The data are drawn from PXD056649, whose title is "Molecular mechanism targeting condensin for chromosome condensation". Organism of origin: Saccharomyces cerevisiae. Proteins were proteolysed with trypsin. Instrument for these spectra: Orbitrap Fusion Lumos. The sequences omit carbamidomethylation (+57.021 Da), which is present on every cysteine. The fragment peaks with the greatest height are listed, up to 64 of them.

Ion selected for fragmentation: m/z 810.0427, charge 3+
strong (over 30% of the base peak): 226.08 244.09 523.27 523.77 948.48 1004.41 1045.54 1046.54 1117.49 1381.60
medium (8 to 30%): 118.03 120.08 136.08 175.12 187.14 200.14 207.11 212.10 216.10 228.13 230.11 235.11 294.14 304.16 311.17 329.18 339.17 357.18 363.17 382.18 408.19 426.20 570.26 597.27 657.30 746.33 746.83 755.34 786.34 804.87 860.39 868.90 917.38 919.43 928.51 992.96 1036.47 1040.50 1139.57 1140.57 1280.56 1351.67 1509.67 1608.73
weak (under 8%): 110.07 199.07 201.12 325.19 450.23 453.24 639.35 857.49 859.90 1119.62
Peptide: ENLSFTQVQTYLSMESHEER 0.99
Modifications: none
Elemental formula: C103H158N28O38S
Explained intensity: 56%
Protein's organism: Saccharomyces cerevisiae
Measured neutral mass: 2427.106 Da
Matched peaks: 175.12 y1 | 304.16 y2 | 570.26 y4 | 657.30 y5 | 786.34 y6 | 917.38 y7 | 1004.41 y8 | 1117.49 y9 | 1280.56 y10 | 1381.60 y11 | 1509.67 y12 | 755.34 y12++ | 1608.73 y13 | 804.87 y13++ | 868.90 y14++ | 919.43 y15++ | 992.96 y16++ | 1036.47 y17++ | 244.09 b2 | 357.18 b3 | 746.33 y12-H2O++ | 746.83 y12-NH3++ | 859.90 y14-H2O++ | 860.39 y14-NH3++ | 226.08 b2-H2O | 339.17 b3-H2O | 426.20 b4-H2O | 216.10 a2 | 329.18 a3 | 200.14 int. NL-CO | 201.12 int. LS | 207.11 int. SF-CO | 212.10 int. TQ-H2O | 228.13 int. NL | 230.11 int. TQ | 235.11 int. SF | 110.07 H immonium | 120.08 F immonium | 136.08 Y immonium